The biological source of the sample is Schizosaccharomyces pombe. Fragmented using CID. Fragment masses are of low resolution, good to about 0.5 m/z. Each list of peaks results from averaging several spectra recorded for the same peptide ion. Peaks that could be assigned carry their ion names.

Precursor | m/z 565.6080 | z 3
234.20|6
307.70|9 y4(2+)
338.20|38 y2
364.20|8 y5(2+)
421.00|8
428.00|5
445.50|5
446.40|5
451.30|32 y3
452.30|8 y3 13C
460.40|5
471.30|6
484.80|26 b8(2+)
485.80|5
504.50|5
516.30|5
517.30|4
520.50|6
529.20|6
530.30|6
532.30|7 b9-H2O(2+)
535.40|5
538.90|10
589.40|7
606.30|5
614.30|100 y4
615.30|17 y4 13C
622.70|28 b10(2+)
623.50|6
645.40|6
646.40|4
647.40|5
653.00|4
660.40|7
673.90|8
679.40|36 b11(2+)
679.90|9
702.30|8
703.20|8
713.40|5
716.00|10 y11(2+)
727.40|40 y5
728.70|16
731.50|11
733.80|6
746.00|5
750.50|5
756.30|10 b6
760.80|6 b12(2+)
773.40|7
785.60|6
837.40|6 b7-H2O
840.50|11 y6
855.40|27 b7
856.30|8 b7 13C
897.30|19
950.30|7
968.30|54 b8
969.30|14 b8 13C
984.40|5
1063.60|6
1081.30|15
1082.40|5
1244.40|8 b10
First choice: TYSDC[Carbamidomethyl]EVILYLYR
Match confidence: 0.99
Lower-ranked matches: n/a
Mods: carbamidomethylation on C5; Taxon: Schizosaccharomyces pombe; Order not fixed by the main ion series: T1-Y2, S3-E6